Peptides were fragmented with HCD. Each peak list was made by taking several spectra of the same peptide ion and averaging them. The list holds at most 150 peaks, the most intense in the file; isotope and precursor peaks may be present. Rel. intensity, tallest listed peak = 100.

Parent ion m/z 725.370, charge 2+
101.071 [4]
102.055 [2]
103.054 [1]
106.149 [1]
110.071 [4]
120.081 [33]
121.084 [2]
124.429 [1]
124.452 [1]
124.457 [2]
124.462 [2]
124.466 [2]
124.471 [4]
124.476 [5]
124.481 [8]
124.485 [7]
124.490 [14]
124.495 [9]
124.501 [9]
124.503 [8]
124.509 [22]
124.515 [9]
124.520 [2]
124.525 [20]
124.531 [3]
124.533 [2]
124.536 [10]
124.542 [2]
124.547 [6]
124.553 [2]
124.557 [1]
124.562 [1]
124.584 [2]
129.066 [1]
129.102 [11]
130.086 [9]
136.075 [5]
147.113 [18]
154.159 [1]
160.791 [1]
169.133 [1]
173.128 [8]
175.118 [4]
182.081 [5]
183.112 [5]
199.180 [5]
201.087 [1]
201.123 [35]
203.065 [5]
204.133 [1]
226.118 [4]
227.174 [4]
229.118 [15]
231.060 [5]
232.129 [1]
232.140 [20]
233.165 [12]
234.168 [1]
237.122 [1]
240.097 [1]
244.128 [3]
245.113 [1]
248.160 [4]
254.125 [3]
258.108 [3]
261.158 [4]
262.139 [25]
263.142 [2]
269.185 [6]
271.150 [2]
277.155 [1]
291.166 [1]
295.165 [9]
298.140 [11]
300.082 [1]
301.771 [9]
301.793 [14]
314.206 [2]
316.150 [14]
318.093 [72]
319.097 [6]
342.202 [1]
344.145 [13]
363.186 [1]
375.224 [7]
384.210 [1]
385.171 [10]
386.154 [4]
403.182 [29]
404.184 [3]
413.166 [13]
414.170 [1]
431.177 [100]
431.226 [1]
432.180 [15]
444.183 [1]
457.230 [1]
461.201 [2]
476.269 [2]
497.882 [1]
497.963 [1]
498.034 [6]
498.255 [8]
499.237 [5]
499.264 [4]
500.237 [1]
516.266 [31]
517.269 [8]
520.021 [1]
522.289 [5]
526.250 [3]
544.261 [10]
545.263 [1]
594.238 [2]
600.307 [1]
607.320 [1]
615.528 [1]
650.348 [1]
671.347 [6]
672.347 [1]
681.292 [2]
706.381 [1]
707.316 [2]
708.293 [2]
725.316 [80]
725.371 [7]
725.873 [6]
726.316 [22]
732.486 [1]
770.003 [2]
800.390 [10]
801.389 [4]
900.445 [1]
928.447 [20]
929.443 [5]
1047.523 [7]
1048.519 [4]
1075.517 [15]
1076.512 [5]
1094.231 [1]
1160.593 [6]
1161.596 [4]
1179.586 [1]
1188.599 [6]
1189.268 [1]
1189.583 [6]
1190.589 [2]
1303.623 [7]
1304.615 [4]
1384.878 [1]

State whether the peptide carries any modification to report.
None.

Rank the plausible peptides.
NRIDTAEQFIDK
ID confidence: very high, 99%
Runners-up: none close

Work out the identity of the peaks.
101.071 immonium Q, 102.055 immonium E, 120.081 immonium F, 121.084 immonium F M+1, 129.102 y1-H2O, 130.086 y1-NH3, 147.113 y1, 244.128 y2-H2O, 245.113 y2-NH3, 254.125 b2-NH3, 262.139 y2, 263.142 y2 M+1, 271.150 b2, 375.224 y3, 522.289 y4, 600.307 b5, 650.348 y5, 671.347 b6, 672.347 b6 M+1, 725.371 parent 2+, 725.873 parent 2+ M+1, 800.390 b7, 801.389 b7 M+1, 900.445 a8, 928.447 b8, 929.443 b8 M+1, 1047.523 a9, 1048.519 a9 M+1, 1075.517 b9, 1076.512 b9 M+1, 1160.593 a10, 1161.596 a10 M+1, 1179.586 y10, 1188.599 b10, 1189.583 b10 M+1, 1190.589 b10 M+2, 1303.623 b11, 1304.615 b11 M+1

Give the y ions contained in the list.
y1, y2, y3, y4, y5 and y10.

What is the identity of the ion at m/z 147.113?
mz=147.113; ion=y1; description=the last residue (K), charge 1+